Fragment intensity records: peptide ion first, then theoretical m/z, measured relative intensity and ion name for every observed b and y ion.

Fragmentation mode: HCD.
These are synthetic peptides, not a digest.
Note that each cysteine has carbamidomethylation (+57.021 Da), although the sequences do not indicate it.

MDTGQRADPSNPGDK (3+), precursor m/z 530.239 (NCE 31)
147.1128 (5) <y(1)> / 208.6106 (1) <y(4)²⁺> / 247.0747 (23) <b(2)> / 262.1397 (3) <y(2)> / 319.1612 (2) <y(3)> / 348.1224 (3) <b(3)> /
357.6745 (7) <y(7)²⁺> / 415.1880 (1) <y(8)²⁺> / 416.2140 (30) <y(4)> / 438.1874 (2) <b(8)²⁺> / 528.7571 (3) <y(10)²⁺> / 530.2569 (14) <y(5)> /
592.7864 (4) <y(11)²⁺> / 617.2889 (3) <y(6)> / 621.2971 (27) <y(12)²⁺> / 664.2884 (1) <b(13)²⁺> / 671.8209 (91) <y(13)²⁺> / 714.3417 (37) <y(7)> /
729.3344 (100) <y(14)²⁺> / 829.3687 (2) <y(8)> / 875.3676 (4) <b(8)> / 900.4058 (1) <y(9)> / 1173.4954 (1) <b(11)>

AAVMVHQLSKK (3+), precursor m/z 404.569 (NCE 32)
143.0815 (61) <b(2)> / 147.1128 (100) <y(1)> / 242.1499 (17) <b(3)> / 275.2078 (20) <y(2)> / 362.2398 (22) <y(3)> / 370.7243 (83) <y(6)²⁺> /
420.2585 (48) <y(7)²⁺> / 475.3239 (22) <y(4)> / 485.7787 (94) <y(8)²⁺> / 535.3130 (56) <y(9)²⁺> / 570.8315 (17) <y(10)²⁺> / 603.3824 (41) <y(5)> /
609.3177 (7) <b(6)> / 740.4413 (89) <y(6)> / 839.5098 (48) <y(7)> / 970.5502 (24) <y(8)>

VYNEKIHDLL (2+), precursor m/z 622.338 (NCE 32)
132.1019 (7) <y(1)> / 245.1860 (18) <y(2)> / 263.1390 (48) <b(2)> / 377.1819 (13) <b(3)> / 434.2504 (2) <y(7)²⁺> / 442.7349 (6) <b(7)²⁺> /
491.2718 (17) <y(8)²⁺> / 497.2718 (62) <y(4)> / 500.2484 (100) <b(8)²⁺> / 506.2245 (10) <b(4)> / 556.7904 (12) <b(9)²⁺> / 572.8035 (35) <y(9)²⁺> /
610.3559 (18) <y(5)> / 634.3195 (4) <b(5)> / 747.4036 (18) <b(6)> / 867.4935 (24) <y(7)> / 884.4625 (9) <b(7)> / 981.5364 (82) <y(8)> /
999.4894 (23) <b(8)> / 1112.5735 (2) <b(9)> / 1144.5997 (22) <y(9)>

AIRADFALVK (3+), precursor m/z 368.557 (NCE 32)
147.1128 (67) <y(1)> / 171.1184 (2) <b(3)²⁺> / 180.1363 (1) <y(3)²⁺> / 185.1284 (17) <b(2)> / 215.6548 (1) <y(4)²⁺> / 246.1812 (45) <y(2)> /
264.1505 (2) <b(5)²⁺> / 337.6847 (1) <b(6)²⁺> / 341.2296 (12) <b(3)> / 359.2653 (21) <y(3)> / 412.2667 (4) <b(4)> / 430.3024 (20) <y(4)> /
460.2716 (7) <y(8)²⁺> / 516.8137 (5) <y(9)²⁺> / 527.2936 (100) <b(5)> / 577.3708 (3) <y(5)> / 674.3621 (56) <b(6)> / 692.3978 (1) <y(6)> /
745.3992 (11) <b(7)> / 763.4349 (1) <y(7)>

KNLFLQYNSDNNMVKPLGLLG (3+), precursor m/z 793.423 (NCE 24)
189.1234 (100) <y(2)> / 356.2292 (10) <b(3)> / 503.2976 (12) <b(4)> / 569.3657 (15) <y(6)> / 612.3064 (8) <b(10)²⁺> / 616.3817 (21) <b(5)> /
669.3279 (18) <b(11)²⁺> / 697.4607 (28) <y(7)> / 726.3493 (27) <b(12)²⁺> / 744.4403 (19) <b(6)> / 791.8696 (17) <b(13)²⁺> / 796.5291 (42) <y(8)> /
907.5036 (13) <b(7)> / 927.5696 (16) <y(9)> / 1039.0304 (27) <b(18)²⁺> / 1095.5724 (62) <b(19)²⁺>

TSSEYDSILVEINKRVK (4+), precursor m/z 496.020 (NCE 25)
147.1128 (1) <y(1)> / 189.0870 (7) <b(2)> / 246.1812 (1) <y(2)> / 329.2100 (1) <y(8)³⁺> / 366.9046 (7) <y(9)³⁺> / 379.2558 (2) <y(6)²⁺> /
402.2823 (1) <y(3)> / 404.5993 (2) <y(10)³⁺> / 405.1616 (5) <b(4)> / 433.6100 (2) <y(11)³⁺> / 443.7771 (10) <y(7)²⁺> / 471.9523 (1) <y(12)³⁺> /
493.3113 (41) <y(8)²⁺> / 530.3773 (1) <y(4)> / 549.8533 (100) <y(9)²⁺> / 568.2249 (3) <b(5)> / 569.3210 (1) <y(14)³⁺> / 598.3316 (2) <y(15)³⁺> /
606.3953 (14) <y(10)²⁺> / 627.3423 (1) <y(16)³⁺> / 644.4202 (1) <y(5)> / 649.9114 (17) <y(11)²⁺> / 683.2519 (5) <b(6)> / 707.4248 (7) <y(12)²⁺> /
757.5043 (1) <y(6)> / 770.2839 (7) <b(7)> / 788.9565 (9) <y(13)²⁺> / 853.4778 (1) <y(14)²⁺> / 883.3680 (2) <b(8)> / 886.5469 (2) <y(7)> /
985.6153 (1) <y(8)> / 1098.6993 (1) <y(9)>

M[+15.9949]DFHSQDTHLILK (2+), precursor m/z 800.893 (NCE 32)
147.1128 (30) <y(1)> / 260.1969 (29) <y(2)> / 373.2809 (22) <y(3)> / 410.1380 (17) <b(3)> / 486.3650 (18) <y(4)> / 558.2142 (100) <b(9)²⁺> /
596.3276 (15) <y(10)²⁺> / 614.7562 (66) <b(10)²⁺> / 669.8619 (17) <y(11)²⁺> / 671.2982 (28) <b(11)²⁺> / 724.4716 (15) <y(6)> / 727.8403 (13) <b(12)²⁺> /
877.3145 (14) <b(7)> / 978.3622 (14) <b(8)> / 1054.5891 (26) <y(9)> / 1115.4211 (14) <b(9)> / 1191.6481 (14) <y(10)>